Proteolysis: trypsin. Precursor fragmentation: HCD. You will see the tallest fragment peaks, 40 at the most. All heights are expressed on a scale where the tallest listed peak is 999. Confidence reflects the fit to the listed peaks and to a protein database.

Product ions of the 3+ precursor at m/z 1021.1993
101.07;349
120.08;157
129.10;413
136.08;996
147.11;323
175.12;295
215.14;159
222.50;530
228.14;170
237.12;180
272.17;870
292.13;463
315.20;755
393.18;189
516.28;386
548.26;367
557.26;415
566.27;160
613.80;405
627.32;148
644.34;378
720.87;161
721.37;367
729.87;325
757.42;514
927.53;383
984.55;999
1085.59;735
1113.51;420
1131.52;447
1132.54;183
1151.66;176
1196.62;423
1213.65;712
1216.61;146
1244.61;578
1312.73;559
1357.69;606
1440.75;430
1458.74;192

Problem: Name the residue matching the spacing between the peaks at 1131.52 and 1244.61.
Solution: Peak-to-peak difference 113.09; matches leucine or isoleucine (L/I), residue mass 113.08.

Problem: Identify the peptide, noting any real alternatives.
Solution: EGVIDRDTASSILTYQVQTGGIIQSNPAK
Chance of being right: 99%
Other possibilities: -

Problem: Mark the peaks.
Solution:
Imm-Q: 101.07
y(1)-H2O: 129.10
Imm-Y: 136.08
y(1): 147.11
int(LT): 215.14
int(QV): 228.14
int(YQ): 292.13
y(3): 315.20
int(TYQ): 393.18
y(5): 516.28
b(11)-H2O(2+): 557.26
b(11)(2+): 566.27
b(12)-H2O(2+): 613.80
y(6)-NH3: 627.32
y(6): 644.34
b(14)-H2O(2+): 720.87
b(14)-NH3(2+): 721.37
b(14)(2+): 729.87
y(7): 757.42
y(9): 927.53
y(10): 984.55
y(11): 1085.59
b(11)-H2O: 1113.51
b(11): 1131.52
y(23)(2+): 1196.62
y(12): 1213.65
a(12): 1216.61
b(12): 1244.61
y(13): 1312.73
b(13): 1357.69
y(14): 1440.75
b(14): 1458.74

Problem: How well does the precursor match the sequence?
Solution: Theory gives m/z 1021.1982; the error is then +1.1 ppm.

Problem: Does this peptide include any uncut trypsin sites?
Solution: Yes: after R6 (1 in all).

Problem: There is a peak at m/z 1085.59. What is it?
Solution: m/z 1085.59, ion y(11), the last 11 residues (TGGIIQSNPAK), charge 1+.

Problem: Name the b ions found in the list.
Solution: b11, b12, b13 and b14.